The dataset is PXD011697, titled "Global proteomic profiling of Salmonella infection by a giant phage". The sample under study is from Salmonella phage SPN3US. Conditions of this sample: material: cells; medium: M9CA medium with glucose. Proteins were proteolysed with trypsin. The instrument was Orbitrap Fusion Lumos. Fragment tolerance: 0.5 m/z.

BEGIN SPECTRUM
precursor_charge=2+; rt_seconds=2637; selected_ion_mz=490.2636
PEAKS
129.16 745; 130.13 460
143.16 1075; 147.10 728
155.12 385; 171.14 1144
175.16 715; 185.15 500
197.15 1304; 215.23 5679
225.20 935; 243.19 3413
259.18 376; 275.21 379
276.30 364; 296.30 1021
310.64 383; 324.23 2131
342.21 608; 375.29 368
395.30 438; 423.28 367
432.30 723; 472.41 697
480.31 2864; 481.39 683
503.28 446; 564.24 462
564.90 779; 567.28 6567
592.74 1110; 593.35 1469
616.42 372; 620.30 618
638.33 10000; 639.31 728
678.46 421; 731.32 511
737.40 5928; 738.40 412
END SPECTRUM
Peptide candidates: {"ELVASGFTR": 0.99}
PTMs: none; Chemical formula: C43H70N12O14; Calculated mass: 978.5134 Da; Intensity explained: 72%; Neutral mass: 978.513 Da
Peaks accounted for: 175.16 (y1), 423.28 (y3), 480.31 (y4), 567.28 (y5), 638.33 (y6), 737.40 (y7), 243.19 (b2), 342.21 (b3), 259.18 (y2-17), 620.30 (y6-18), 225.20 (b2-18), 324.23 (b3-18), 395.30 (b4-18), 215.23 (a2), 639.31 (y6 iso1), 738.40 (y7 iso1)